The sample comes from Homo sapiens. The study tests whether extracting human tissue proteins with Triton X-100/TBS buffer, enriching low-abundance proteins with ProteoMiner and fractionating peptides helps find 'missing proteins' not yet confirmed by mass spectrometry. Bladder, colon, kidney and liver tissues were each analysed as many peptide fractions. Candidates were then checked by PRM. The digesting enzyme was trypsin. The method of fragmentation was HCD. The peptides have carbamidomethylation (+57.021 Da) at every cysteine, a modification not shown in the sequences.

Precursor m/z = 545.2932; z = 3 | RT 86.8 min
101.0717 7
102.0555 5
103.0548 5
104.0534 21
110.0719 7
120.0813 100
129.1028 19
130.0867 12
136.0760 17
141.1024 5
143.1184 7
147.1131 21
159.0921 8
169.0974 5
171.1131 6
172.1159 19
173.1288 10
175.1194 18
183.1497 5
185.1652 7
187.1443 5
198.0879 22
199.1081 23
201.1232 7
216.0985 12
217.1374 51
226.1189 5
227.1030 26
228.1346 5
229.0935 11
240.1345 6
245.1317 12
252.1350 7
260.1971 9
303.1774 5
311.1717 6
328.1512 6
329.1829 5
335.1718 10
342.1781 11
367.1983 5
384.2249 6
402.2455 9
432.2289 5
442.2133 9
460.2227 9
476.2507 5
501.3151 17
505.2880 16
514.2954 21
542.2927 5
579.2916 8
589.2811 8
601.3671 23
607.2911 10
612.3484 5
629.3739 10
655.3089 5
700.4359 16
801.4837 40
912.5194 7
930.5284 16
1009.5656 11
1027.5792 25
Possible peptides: {"MLGSAFPETVNNLLK": "99%"}
Mods: none | Monoisotopic mass: 1632.8545 Da | Explained intensity: 75% | Cleavages seen: 10 of 14 | Protein: HEAT repeat-containing protein 5B (HEATR5B, Q9P2D3) | Residues: 129-143 | Organism: Homo sapiens | Measured neutral mass: 1632.858 Da | Order not shown by the fragments: M1-L2, G3-A5
Peak assignments:
mz,ion
120.0813,Imm-F
217.1374,a2+
801.4837,y7+
227.1030,int. PE
1027.5792,y9+
601.3671,y5+
199.1081,int. PE-CO
198.0879,int. GSA-H2O
514.2954,y9++
147.1131,y1+
104.0534,Imm-M
129.1028,y1-H2O+
700.4359,y6+
505.2880,y9-H2O++
930.5284,y8+
130.0867,y1-NH3+
245.1317,b2+
216.0985,int. GSA
229.0935,int. NN
342.1781,int. NNL
1009.5656,y9-H2O+
173.1288,int. TV-CO
607.2911,b6+
260.1971,y2+
460.2227,b5+
442.2133,b5-H2O+
589.2811,b6-H2O+
201.1232,int. TV
143.1184,int. LG-CO
912.5194,y8-H2O+
171.1131,int. LG
328.1512,int. PET
655.3089,int. PETVNN
228.1346,int. NL
432.2289,a5+
102.0555,Imm-E
187.1443,y3++
329.1829,int. LGSA